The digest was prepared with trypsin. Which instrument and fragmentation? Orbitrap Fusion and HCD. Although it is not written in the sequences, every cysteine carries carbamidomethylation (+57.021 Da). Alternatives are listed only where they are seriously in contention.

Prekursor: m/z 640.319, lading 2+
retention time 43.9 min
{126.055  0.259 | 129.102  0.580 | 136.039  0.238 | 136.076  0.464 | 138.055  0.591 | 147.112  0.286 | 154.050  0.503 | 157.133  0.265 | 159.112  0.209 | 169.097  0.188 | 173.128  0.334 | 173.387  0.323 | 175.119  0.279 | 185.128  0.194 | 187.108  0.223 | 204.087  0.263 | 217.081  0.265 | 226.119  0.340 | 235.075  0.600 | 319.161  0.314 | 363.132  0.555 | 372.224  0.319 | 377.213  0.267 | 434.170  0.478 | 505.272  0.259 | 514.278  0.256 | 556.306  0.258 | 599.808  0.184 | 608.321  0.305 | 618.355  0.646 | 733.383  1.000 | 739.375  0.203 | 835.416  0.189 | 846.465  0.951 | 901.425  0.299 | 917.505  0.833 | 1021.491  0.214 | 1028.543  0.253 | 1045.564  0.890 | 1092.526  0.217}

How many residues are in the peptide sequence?
11 residues in total.

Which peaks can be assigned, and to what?
y1 at 175.12 | y3 at 377.21 | y4 at 505.27 | y5 at 618.36 | y6 at 733.38 | y7 at 846.47 | y8 at 917.51 | y9 at 1045.56 | b2 at 235.08 | b3 at 363.13 | b4 at 434.17 | y9-NH3 at 1028.54 | y9-H2O(2+) at 514.28 | p-CH4SO(2+) at 608.32 | internal AL-CO at 157.13 | internal AL at 185.13

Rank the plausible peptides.
SM[+15.9949]QALDIQTTR [confident, 99%]